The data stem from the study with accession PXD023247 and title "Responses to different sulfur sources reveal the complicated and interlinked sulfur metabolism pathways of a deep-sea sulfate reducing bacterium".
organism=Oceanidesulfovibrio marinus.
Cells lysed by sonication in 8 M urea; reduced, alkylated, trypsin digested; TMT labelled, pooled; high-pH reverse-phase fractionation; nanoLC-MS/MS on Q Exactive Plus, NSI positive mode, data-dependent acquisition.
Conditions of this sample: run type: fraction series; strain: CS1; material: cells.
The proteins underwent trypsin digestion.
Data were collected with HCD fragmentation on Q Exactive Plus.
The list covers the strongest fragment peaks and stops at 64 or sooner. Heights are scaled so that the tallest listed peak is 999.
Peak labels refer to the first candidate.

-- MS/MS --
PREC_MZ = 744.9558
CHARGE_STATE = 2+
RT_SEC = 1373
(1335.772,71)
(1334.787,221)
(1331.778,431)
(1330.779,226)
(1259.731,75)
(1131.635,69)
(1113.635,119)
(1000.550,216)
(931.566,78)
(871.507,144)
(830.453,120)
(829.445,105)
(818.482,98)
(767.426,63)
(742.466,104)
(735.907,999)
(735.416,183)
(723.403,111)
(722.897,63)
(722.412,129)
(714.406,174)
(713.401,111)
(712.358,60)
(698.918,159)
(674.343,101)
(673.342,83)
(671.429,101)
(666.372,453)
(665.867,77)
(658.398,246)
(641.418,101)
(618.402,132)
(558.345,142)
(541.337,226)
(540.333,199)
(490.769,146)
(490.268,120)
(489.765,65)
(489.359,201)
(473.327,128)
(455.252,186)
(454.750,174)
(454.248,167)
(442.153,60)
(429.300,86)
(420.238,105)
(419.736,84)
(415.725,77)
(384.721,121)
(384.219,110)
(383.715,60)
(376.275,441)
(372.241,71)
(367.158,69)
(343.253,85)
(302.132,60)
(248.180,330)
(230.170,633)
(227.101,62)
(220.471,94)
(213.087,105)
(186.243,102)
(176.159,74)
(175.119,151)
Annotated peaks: {"y1 +K[TMT6plex]": 376.275, "y2 +I": 489.359, "y3 +E": 618.402, "y5 +AE": 818.482, "y6 +L": 931.566, "y8 +AE": 1131.635, "b2 +K[TMT6plex]A": 429.300, "b3 +E": 558.345, "b4 +L": 671.429, "b5 +A": 742.466, "b6 +E": 871.507, "b7 +E": 1000.550, "b8 +I": 1113.635, "b3-H2O": 540.333, "cleaved tag": 230.170}
Peptide call: K[TMT6plex]AELAEEIK[TMT6plex]
How sure: probable, 90%
Competing matches: [TMT6plex]-KAELAEEIK[TMT6plex], unlikely, 10%
The doubt is over which residue is modified.
Mods: a TMT 6/10/11-plex tag on K1 and a TMT 6/10/11-plex tag on K9; Molecular formula: C61[13C]8H119N13[15N]2O20; Calculated monoisotopic mass: 1487.8965 Da; Error: +0.4 ppm; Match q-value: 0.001; Residues the ladder does not order: none